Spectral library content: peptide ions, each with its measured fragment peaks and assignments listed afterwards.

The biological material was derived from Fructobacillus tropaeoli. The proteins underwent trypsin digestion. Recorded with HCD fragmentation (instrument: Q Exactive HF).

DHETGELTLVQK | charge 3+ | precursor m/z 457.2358
(55.055, 4%)
(56.050, 4%)
(70.066, 7%)
(72.081, 38%) <V immonium>
(74.061, 19%) <y1++>
(84.045, 12%) <E-H2O immonium>
(84.081, 21%) <K-NH3 immonium>
(86.097, 100%) <L/I immonium>
(88.040, 5%) <a1+>
(101.071, 6%) <Q immonium>
(102.055, 10%) <E immonium>
(110.072, 15%) <H immonium>
(129.102, 20%) <y1-H2O+>
(130.050, 5%)
(130.086, 9%) <y1-NH3+>
(147.113, 12%) <y1+>
(185.164, 3%)
(187.071, 3%) <int GE>
(187.144, 15%) <int LT-CO>
(215.139, 11%) <int LT>
(225.097, 3%) <a2+>
(228.134, 9%) <int VQ>
(235.119, 10%)
(240.133, 4%)
(253.093, 22%) <b2+>
(257.160, 9%) <y2-H2O+>
(258.145, 13%) <y2-NH3+>
(275.171, 10%) <y2+>
(303.720, 4%)
(306.156, 4%)
(334.149, 4%)
(374.239, 18%) <y3+>
(382.136, 9%) <b3+>
(483.182, 4%) <b4+>
(487.323, 11%) <y4+>
(516.292, 4%)
(522.193, 4%) <b5-H2O+>
(540.204, 6%) <b5+>
(588.370, 13%) <y5+>
(669.245, 11%) <b6+>
Estimated probability: 99%

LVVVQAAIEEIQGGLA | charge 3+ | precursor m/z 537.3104
(56.050, 2%)
(69.071, 2%)
(72.081, 8%) <V immonium>
(84.045, 8%) <E-H2O immonium>
(86.097, 100%) <L/I immonium>
(89.060, 10%)
(90.056, 15%) <y1+>
(101.071, 7%) <Q immonium>
(102.055, 7%) <E immonium>
(120.081, 2%)
(133.086, 6%)
(143.119, 2%) <int GL-CO>
(171.113, 2%) <int GL>
(177.113, 1%)
(185.165, 11%) <a2+>
(186.087, 4%) <int QG>
(199.144, 2%) <int VV>
(203.139, 3%) <y2+>
(213.160, 10%) <b2+>
(226.083, 2%)
(228.134, 3%) <int VQ>
(242.151, 3%) <y3-H2O+>
(243.109, 4%) <int QGG>
(259.094, 3%) <int EE>
(299.064, 2%)
(299.173, 2%) <y4-H2O+>
(303.748, 6%)
(312.230, 5%) <b3+>
(327.204, 2%) <int VVQ>
(341.219, 2%)
(353.184, 1%)
(372.179, 2%) <int IEE>
(411.298, 2%) <b4+>
(469.280, 2%)
(511.330, 1%)
(539.361, 2%) <b5+>
(582.365, 2%)
(610.397, 3%) <b6+>
(681.429, 1%) <b7+>
(714.559, 2%)
Estimated probability: 99%

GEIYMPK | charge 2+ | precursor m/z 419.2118
(70.066, 16%) <P immonium>
(72.081, 14%)
(84.045, 11%) <E-H2O immonium>
(84.081, 23%) <K-NH3 immonium>
(86.097, 100%) <L/I immonium>
(88.040, 4%)
(96.044, 4%)
(101.107, 3%) <K immonium>
(102.055, 15%) <E immonium>
(104.053, 5%) <M immonium>
(110.072, 5%)
(120.081, 15%)
(124.040, 10%)
(129.102, 40%) <y1-H2O+>
(130.086, 9%) <y1-NH3+>
(136.076, 31%) <Y immonium>
(141.066, 37%)
(143.118, 4%)
(147.113, 22%) <y1+>
(159.076, 49%) <a2+>
(173.129, 12%)
(175.119, 5%)
(187.071, 31%) <b2+>
(187.108, 4%)
(197.128, 4%)
(200.138, 6%)
(212.603, 15%)
(212.629, 4%)
(226.155, 13%) <y2-H2O+>
(231.112, 7%)
(235.144, 4%)
(244.165, 100%) <y2+>
(249.159, 9%) <int IY-CO>
(267.116, 4%)
(277.154, 13%) <int IY>
(303.719, 4%)
(375.206, 15%) <y3+>
(538.270, 14%) <y4+>
(587.316, 12%)
(651.353, 8%) <y5+>
Estimated probability: 99%